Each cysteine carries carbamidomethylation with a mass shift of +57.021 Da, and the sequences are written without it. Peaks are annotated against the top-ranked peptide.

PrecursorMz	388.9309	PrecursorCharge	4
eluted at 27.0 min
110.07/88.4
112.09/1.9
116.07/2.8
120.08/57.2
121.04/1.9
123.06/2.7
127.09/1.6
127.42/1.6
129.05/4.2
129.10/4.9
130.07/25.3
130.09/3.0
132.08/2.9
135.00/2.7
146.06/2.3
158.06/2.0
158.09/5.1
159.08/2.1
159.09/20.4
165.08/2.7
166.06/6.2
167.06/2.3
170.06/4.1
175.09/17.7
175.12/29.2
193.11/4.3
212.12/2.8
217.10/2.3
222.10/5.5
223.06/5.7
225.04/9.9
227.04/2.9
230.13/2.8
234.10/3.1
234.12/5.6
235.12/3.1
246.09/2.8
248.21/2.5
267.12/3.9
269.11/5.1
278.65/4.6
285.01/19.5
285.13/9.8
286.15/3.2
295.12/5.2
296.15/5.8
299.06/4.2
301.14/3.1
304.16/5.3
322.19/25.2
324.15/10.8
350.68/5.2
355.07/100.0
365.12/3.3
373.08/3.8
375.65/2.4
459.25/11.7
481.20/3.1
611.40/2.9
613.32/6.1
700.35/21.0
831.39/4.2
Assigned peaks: {"y1 +R": 175.12, "y2 +F": 322.19, "y3 +H": 459.25, "y3++": 230.13, "y4++ +P": 278.65, "y5 +G": 613.32, "y6 +S": 700.35, "y6++": 350.68, "y6+++": 234.12, "y7 +M": 831.39, "y1-NH3": 158.09, "int. PH": 235.12, "int. HM": 269.11, "int. FH": 285.13, "int. HW-CO": 296.15, "int. HW": 324.15, "H immonium": 110.07, "R-NH3 immonium": 112.09, "F immonium": 120.08, "W immonium": 159.09}
Plausible peptides:
  NFHWHMSGPHFR	99%
PTMs: none
Chemical formula: C72H93N23O15S
Theoretical neutral mass: 1551.6942 Da
Error: +0.2 ppm
Observed mass: 1551.694 Da
Order taken from the database: N1-H5

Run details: Sample conditions: organism: bioreactor microbial community (Methylocystis, Pseudoxanthomonas, Meiothermus); treatment: methane with selenate as electron acceptor. Enzyme: trypsin. Mass spectrometer: Q Exactive Plus. Fragmentation method: HCD.